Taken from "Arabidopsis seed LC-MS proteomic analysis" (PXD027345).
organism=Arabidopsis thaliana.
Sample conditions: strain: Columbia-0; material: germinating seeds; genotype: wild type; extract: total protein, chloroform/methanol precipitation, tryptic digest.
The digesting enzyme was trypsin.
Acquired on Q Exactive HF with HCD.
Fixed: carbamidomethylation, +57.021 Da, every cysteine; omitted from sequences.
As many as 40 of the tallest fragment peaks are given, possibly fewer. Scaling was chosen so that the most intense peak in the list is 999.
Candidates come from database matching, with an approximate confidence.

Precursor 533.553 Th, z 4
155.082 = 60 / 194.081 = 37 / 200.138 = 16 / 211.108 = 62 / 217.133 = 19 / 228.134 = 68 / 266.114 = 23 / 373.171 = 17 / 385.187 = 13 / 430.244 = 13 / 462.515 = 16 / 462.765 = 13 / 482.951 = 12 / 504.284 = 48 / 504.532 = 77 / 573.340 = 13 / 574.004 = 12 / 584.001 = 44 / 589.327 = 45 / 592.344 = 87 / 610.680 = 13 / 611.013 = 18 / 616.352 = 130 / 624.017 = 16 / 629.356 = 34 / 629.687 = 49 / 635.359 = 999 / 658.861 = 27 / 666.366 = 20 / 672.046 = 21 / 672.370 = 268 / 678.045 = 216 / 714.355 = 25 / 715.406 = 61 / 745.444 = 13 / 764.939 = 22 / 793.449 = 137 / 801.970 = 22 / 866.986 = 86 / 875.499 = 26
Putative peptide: VQGPFGVIRPPLRGQRPQE (prob. 99%)
Modified residues: none
Elemental formula: C95H155N31O25
Backbone bonds with an ion: 9 of 18
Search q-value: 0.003
Order not fixed by the main ion series: F5-V7, I8-R9, P10-R13, G14-Q15, P17-E19
Peak assignments: 155.082: GP internal, 200.138: a2, 211.108: b2-NH3, 228.134: b2, 373.171: y3, 462.515: y16++++, 462.765: y16++++ M+1, 482.951: y12+++, 584.001: y15+++, 589.327: y10++, 616.352: y16+++, 635.359: y17+++, 658.861: y11-NH3++, 678.045: y18+++, 714.355: y6, 715.406: y12-NH3++, 764.939: y13-NH3++, 793.449: b15-NH3++, 801.970: b15++, 866.986: y15-NH3++, 875.499: y15++